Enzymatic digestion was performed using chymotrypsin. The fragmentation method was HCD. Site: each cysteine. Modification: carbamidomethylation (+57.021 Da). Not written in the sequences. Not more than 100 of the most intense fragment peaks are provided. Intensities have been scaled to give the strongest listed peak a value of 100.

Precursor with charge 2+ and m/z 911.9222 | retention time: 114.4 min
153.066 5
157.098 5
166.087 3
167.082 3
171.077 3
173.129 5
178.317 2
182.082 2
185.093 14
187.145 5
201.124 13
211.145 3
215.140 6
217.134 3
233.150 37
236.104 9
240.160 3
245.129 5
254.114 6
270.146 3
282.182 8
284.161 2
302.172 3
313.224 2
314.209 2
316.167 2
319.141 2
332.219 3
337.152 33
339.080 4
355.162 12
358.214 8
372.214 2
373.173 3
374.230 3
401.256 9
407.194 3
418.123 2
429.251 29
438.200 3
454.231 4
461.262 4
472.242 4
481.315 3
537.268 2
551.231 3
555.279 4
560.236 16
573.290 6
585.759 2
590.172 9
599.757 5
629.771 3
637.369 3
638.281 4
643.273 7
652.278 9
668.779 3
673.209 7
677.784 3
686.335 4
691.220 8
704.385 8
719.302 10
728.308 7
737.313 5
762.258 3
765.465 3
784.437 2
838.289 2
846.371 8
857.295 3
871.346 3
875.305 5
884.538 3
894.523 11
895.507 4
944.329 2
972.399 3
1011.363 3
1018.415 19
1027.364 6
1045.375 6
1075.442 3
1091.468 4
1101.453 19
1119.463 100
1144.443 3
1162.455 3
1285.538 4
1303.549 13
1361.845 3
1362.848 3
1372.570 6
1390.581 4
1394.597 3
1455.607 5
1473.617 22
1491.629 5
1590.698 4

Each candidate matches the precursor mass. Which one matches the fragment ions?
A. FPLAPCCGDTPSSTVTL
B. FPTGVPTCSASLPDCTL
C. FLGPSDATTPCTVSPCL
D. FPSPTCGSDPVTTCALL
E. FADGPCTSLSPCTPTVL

Final answer: A, FPLAPCCGDTPSSTVTL. Matched b and y ions: 15 for A, 3 for B, 0 for C, 1 for D and 3 for E.

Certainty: high, 90%
Other possibilities: PFLAPCCGDTPSSTVTL (very low, 10%)
Marked peaks for the first candidate: 1119.463 b(10) | 233.150 y(2) | 429.251 b(4) | 1473.617 b(14)-H2O | 1101.453 b(10)-H2O | 1018.415 b(9) | 185.093 int(PS) | 1303.549 b(12) | 201.124 int(TV) | 590.172 int(PCCGD) | 401.256 a(4) | 691.220 int(PCCGDT) | 704.385 y(7) | 846.371 b(7) | 282.182 int(PLA) | 358.214 b(3) | 215.140 y(2)-H2O | 1372.570 b(13)-H2O | 573.290 int(PSSTVT) | 1491.629 b(14) | 157.098 int(PS-CO) | 173.129 int(TV-CO) | 245.129 b(2) | 1091.468 a(10) | 686.335 b(6) | 1390.581 b(13) | 1590.698 b(15) | 472.242 int(PSSTV) | 1285.538 b(12)-H2O | 302.172 int(TVT) | 1394.597 y(13) | 373.173 int(TPSS) | 211.145 int(PL) | 167.082 int(PS-H2O) | 217.134 a(2) | 332.219 y(3) | 418.123 int(PCC) | 284.161 int(TVT-H2O) | 314.209 y(3)-H2O